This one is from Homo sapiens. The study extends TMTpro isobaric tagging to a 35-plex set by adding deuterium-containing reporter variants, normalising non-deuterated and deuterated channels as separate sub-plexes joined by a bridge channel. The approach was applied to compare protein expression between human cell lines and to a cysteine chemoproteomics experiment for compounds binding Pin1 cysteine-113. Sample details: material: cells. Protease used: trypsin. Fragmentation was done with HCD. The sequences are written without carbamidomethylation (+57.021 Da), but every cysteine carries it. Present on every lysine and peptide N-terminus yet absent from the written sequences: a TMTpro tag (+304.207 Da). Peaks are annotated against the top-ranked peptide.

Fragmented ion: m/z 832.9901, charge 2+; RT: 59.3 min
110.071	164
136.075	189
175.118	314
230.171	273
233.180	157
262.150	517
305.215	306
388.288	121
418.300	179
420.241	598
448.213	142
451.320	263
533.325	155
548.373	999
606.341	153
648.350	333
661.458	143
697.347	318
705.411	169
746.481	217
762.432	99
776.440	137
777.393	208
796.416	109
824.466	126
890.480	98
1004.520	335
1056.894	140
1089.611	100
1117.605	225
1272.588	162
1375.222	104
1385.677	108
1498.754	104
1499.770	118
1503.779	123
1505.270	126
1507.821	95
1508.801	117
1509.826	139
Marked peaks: 451.320 = y1, 548.373 = y2, 661.458 = y3, 420.241 = b1, 533.325 = b2, 648.350 = b3, 777.393 = b4, 890.480 = b5, 1004.520 = b6, 1117.605 = b7, 1089.611 = a7, 305.215 = tag ion
Candidate peptides:
1. DIN(+0.98)ELNLPK [high]
Modified residues: deamidation on N3 | Elemental formula: C62[13C]14H127N13[15N]4O23 | Theoretical neutral mass: 1663.9642 Da | Precursor error: +0.9 ppm | Backbone bonds with an ion: 8 of 8 | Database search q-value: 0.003 | From protein: NEDD8-conjugating enzyme Ubc12 (UBE2M, P61081) | Protein positions: 37-45 | Taxon: Homo sapiens | Observed mass: 1663.966 Da